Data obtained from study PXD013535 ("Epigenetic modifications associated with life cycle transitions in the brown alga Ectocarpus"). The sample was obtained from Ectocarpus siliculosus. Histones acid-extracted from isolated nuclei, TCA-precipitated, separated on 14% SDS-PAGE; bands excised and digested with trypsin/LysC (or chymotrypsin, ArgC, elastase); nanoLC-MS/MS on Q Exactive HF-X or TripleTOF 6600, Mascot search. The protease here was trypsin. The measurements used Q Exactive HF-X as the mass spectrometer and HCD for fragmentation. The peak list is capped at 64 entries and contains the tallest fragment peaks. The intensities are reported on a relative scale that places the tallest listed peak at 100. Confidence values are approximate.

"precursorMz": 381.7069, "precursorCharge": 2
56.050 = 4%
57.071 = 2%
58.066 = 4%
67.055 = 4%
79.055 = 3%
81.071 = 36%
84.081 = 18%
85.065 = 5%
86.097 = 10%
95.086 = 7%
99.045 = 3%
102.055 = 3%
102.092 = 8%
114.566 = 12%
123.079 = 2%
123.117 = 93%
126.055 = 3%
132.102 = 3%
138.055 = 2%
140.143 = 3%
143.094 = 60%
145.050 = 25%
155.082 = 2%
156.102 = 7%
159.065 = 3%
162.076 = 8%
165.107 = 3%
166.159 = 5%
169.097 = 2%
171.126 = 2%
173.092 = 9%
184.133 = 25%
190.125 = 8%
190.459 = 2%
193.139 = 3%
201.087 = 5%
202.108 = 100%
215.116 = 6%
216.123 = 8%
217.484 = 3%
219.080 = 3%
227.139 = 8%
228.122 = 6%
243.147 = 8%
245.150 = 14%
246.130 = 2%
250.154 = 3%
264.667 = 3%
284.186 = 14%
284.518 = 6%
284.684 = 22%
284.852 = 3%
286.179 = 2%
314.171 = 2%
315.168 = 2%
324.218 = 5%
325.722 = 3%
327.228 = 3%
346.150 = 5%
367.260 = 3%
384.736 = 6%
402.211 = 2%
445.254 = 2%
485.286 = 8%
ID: AEIVAM[+15.9949]L
Confidence: 0.90
Modifications: oxidation on M6 | Calculated monoisotopic mass: 761.3993 Da | Precursor mass error: -0.1 ppm | Source protein: Mitochondrial Processing Peptidase alpha subunit (MPP, D8LCU2) | Stretches of unproven order: A1-E2, V4-M6
Ion assignments:
56.050 = 4% <?>
57.071 = 2% <?>
58.066 = 4% <?>
67.055 = 4% <?>
79.055 = 3% <?>
81.071 = 36% <?>
84.081 = 18% <?>
85.065 = 5% <?>
86.097 = 10% <imm L/I>
95.086 = 7% <?>
99.045 = 3% <?>
102.055 = 3% <imm E>
102.092 = 8% <?>
114.566 = 12% <?>
123.079 = 2% <?>
123.117 = 93% <?>
126.055 = 3% <?>
132.102 = 3% <y1>
138.055 = 2% <?>
140.143 = 3% <?>
143.094 = 60% <?>
145.050 = 25% <?>
155.082 = 2% <?>
156.102 = 7% <?>
159.065 = 3% <?>
162.076 = 8% <?>
165.107 = 3% <?>
166.159 = 5% <?>
169.097 = 2% <?>
171.126 = 2% <?>
173.092 = 9% <a2>
184.133 = 25% <?>
190.125 = 8% <?>
190.459 = 2% <?>
193.139 = 3% <?>
201.087 = 5% <b2>
202.108 = 100% <?>
215.116 = 6% <?>
216.123 = 8% <?>
217.484 = 3% <?>
219.080 = 3% <?>
227.139 = 8% <?>
228.122 = 6% <?>
243.147 = 8% <?>
245.150 = 14% <?>
246.130 = 2% <?>
250.154 = 3% <?>
264.667 = 3% <?>
284.186 = 14% <?>
284.518 = 6% <?>
284.684 = 22% <?>
284.852 = 3% <?>
286.179 = 2% <a3>
314.171 = 2% <b3>
315.168 = 2% <?>
324.218 = 5% <?>
325.722 = 3% <?>
327.228 = 3% <?>
346.150 = 5% <?>
367.260 = 3% <?>
384.736 = 6% <?>
402.211 = 2% <?>
445.254 = 2% <?>
485.286 = 8% <?>